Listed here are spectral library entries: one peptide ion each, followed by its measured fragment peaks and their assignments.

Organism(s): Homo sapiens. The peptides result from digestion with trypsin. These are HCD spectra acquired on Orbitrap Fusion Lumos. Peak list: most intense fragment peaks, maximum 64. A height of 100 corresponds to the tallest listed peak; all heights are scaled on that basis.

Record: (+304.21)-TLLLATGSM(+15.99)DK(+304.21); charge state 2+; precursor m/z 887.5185
```text
178.400: 4;
178.406: 100;
178.413: 21;
178.416: 4;
204.086: 2;
230.170: 7;
233.180: 3;
305.214: 5 = intact tag;
348.256: 3;
376.251: 3;
388.288: 3;
406.263: 10 = b1;
451.320: 20 = y1;
491.351: 2 = a2;
501.336: 2 = b2-H2O;
519.346: 12 = b2;
566.348: 4 = y2;
604.435: 3 = a3;
623.368: 2;
632.431: 21 = b3;
649.385: 2 = y3-CH4SO;
717.520: 2 = a4;
736.418: 2 = y4-CH4SO;
745.515: 16 = b4;
793.438: 7 = y5-CH4SO;
800.417: 3 = y4;
816.552: 13 = b5;
846.515: 4;
855.518: 59 = precursor-CH4SO++;
857.435: 5 = y5;
878.512: 4 = precursor-H2O++;
889.605: 2 = a6;
894.485: 10 = y6-CH4SO;
917.600: 6 = b6;
958.484: 5 = y6;
965.522: 12 = y7-CH4SO;
974.622: 2 = b7;
1029.522: 8 = y7;
1033.653: 2 = a8;
1061.653: 5 = b8;
1078.607: 9 = y8-CH4SO;
1142.605: 4 = y8;
1191.690: 4 = y9-CH4SO;
1205.710: 2;
1255.686: 3 = y9;
1259.715: 6 = b10-CH4SO;
1304.773: 4 = y10-CH4SO;
1323.716: 3 = b10;
1368.773: 2 = y10;
1405.823: 2;
1480.867: 2;
1531.879: 2;
1544.852: 2;
1547.903: 4;
1548.894: 10;
1549.895: 12;
1552.903: 7;
1553.904: 8;
1554.911: 9;
1555.910: 11;
1612.893: 5;
1616.898: 4;
1617.901: 5;
1618.909: 7
```
Confidence: secure

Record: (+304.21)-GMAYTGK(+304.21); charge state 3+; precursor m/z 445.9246
```text
113.071: 1;
119.049: 4;
136.076: 97 = immonium Y;
136.080: 3;
136.082: 3;
141.066: 1 = internal TG-H2O;
159.076: 3 = internal TG;
175.119: 1;
178.408: 6;
192.102: 4;
202.086: 4;
207.113: 2;
226.164: 3 = y1++;
230.081: 1;
230.170: 9;
232.177: 2;
233.180: 3;
237.123: 3 = internal YT-CO;
247.108: 1 = internal YT-H2O;
254.675: 2 = y2++;
265.118: 3 = internal YT;
267.682: 2;
305.215: 9 = intact tag;
334.241: 1 = a1;
362.236: 28 = b1;
377.725: 3 = y4-H2O++;
388.288: 4;
405.279: 2;
414.716: 1;
420.225: 2;
451.321: 25 = y1;
465.282: 16 = a2;
470.309: 1;
492.275: 2;
493.277: 72 = b2;
507.275: 1;
507.340: 2;
508.342: 76 = y2;
536.320: 22 = a3;
563.312: 2;
564.315: 100 = b3;
587.886: 2;
589.892: 2;
590.393: 3;
591.381: 2 = y3-H2O;
609.390: 24 = y3;
619.375: 7;
699.383: 12 = a4;
727.378: 18 = b4;
730.438: 1;
734.455: 2;
754.444: 4 = y4-H2O;
772.454: 1 = y4;
825.481: 1 = y5-H2O;
1012.629: 2;
1014.626: 2;
1020.648: 1;
1022.654: 2;
1024.662: 3;
1026.663: 2
```
Confidence: secure

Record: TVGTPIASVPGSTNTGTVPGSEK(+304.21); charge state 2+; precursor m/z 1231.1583
```text
138.055: 1;
173.128: 1 = a2;
178.400: 3;
178.403: 7;
178.409: 100;
183.149: 5;
199.787: 1;
201.123: 2 = b2;
211.144: 2;
258.145: 1 = b3;
282.181: 6 = internal PIA;
351.202: 7;
359.192: 2 = b4;
369.213: 3 = internal GTPI;
379.234: 2;
422.240: 1;
422.276: 1;
426.233: 1;
440.249: 2;
442.253: 1;
450.271: 3;
451.320: 6 = y1;
468.281: 1 = internal PIASV;
509.270: 2;
527.283: 2;
539.316: 1;
551.318: 2 = b6-H2O;
580.366: 2 = y2;
619.517: 1;
622.354: 2 = b7-H2O;
635.494: 1;
667.397: 1 = y3;
691.376: 2;
698.309: 2;
709.388: 3 = b8-H2O;
735.714: 1;
772.440: 1;
790.444: 1;
797.376: 4;
803.456: 2 = y5-H2O;
808.453: 1 = b9-H2O;
815.387: 2;
818.431: 2 = y14++;
818.928: 3 = y14++ isotope;
820.465: 2;
821.468: 44 = y5;
868.964: 1;
920.539: 4 = y6;
929.433: 2;
1021.585: 1 = y7;
1070.618: 1;
1078.606: 3 = y8;
1171.539: 1;
1294.702: 1;
1325.973: 1;
1429.840: 1;
1430.121: 1;
1617.841: 2 = y14-H2O;
1618.838: 2 = y14-NH3;
1635.849: 12 = y14;
1636.852: 15 = y14 isotope;
1821.707: 3;
1822.939: 1;
1886.347: 2
```
Confidence: secure

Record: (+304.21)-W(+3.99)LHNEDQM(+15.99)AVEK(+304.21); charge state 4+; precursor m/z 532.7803
```text
110.071: 4 = immonium H;
143.118: 3;
178.404: 7;
178.411: 18;
201.123: 3;
226.163: 3 = y1++;
230.170: 5;
233.180: 3;
244.093: 3 = internal NE;
248.194: 2;
281.680: 7 = y2-H2O++;
305.214: 10 = intact tag;
322.241: 6;
323.225: 2;
359.222: 8;
373.219: 7 = b3++;
388.288: 3;
424.715: 3;
430.241: 12 = b4++;
438.885: 7;
451.320: 47 = y1;
453.232: 3;
453.566: 4;
454.214: 4;
454.548: 4;
460.218: 5;
460.552: 8;
480.765: 3;
486.254: 3 = b5-NH3++;
486.589: 4;
494.762: 16 = b5++;
495.289: 6 = b1;
508.342: 3;
543.271: 5 = b6-H2O++;
551.780: 3;
552.276: 59 = b6++;
560.789: 50;
562.352: 20 = y2-H2O;
579.360: 3;
580.363: 100 = y2;
602.308: 16;
607.300: 7 = b7-H2O++;
607.796: 11 = b7-NH3++;
608.373: 8 = b2;
615.807: 2;
616.305: 98 = b7++;
638.891: 3;
643.827: 2;
649.314: 2;
657.823: 11;
679.431: 17 = y3;
680.817: 4 = b8-H2O++;
681.314: 7 = b8-NH3++;
689.823: 37 = b8++;
693.844: 3;
711.846: 3;
717.437: 3 = a3;
725.341: 10 = b9++;
725.843: 13 = b9++ isotope;
745.432: 10 = b3;
750.468: 6 = y4;
859.475: 3 = b4;
988.517: 3 = b5;
1103.544: 5 = b6
```
Confidence: probable